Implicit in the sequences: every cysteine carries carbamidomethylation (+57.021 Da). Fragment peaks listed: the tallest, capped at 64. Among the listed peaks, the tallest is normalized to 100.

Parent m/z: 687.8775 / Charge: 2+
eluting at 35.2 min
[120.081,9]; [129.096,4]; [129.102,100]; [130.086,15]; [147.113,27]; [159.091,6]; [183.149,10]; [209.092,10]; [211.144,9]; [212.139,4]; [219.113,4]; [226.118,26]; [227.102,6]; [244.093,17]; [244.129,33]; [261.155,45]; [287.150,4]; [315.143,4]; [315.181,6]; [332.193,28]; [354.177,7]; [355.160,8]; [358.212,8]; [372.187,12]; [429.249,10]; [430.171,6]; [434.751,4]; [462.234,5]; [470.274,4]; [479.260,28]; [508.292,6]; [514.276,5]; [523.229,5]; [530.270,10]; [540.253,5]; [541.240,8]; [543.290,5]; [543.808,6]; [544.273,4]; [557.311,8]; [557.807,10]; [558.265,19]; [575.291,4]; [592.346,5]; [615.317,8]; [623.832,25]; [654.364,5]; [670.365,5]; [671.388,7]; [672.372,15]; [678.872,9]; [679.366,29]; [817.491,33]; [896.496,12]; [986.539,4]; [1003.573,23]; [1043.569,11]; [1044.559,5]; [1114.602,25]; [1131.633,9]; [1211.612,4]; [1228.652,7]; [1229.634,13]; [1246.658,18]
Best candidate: KDQWKPIFANK - 99%
Modifications: none | Chemical formula: C65H99N17O16 | Calculated monoisotopic mass: 1373.7456 Da | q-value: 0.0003 | Measured neutral mass: 1373.740 Da | Residues whose order the peaks leave open: K5-P6
Explained peaks: 120.081 Imm-F, 129.102 y1-H2O, 130.086 y1-NH3, 147.113 y1, 159.091 Imm-W, 183.149 internal PI-CO, 211.144 internal PI, 219.113 internal FA, 226.118 b2-H2O, 227.102 b2-NH3, 244.093 internal DQ, 244.129 b2, 261.155 y2, 287.150 internal QW-CO, 315.143 internal QW, 315.181 internal WK, 332.193 y3, 354.177 b3-H2O, 355.160 b3-NH3, 358.212 internal PIF, 372.187 b3, 429.249 internal PIFA, 430.171 internal DQW, 462.234 y4-NH3, 479.260 y4, 530.270 a4, 540.253 b4-H2O, 541.240 b4-NH3, 543.290 internal PIFAN, 557.807 b9^2+, 558.265 b4, 592.346 y5, 615.317 y10-NH3^2+, 623.832 y10^2+, 672.372 y6-NH3, 678.872 precursor-H2O^2+, 679.366 precursor-NH3^2+, 817.491 y7, 896.496 b7, 986.539 y8-NH3, 1003.573 y8, 1043.569 b8, 1114.602 b9, 1131.633 y9, 1211.612 b10-NH3, 1228.652 b10, 1229.634 y10-NH3, 1246.658 y10

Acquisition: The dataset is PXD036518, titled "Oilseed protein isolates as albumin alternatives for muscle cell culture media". Sample conditions: organism: Brassica napus; material: rapeseed protein isolate; extract: alkaline extraction, acid precipitation, soluble at pH 7.2, ultrafiltration 3 kDa. Peptides were generated by digestion with trypsin. Instrument: Orbitrap Exploris 480; fragmentation: HCD.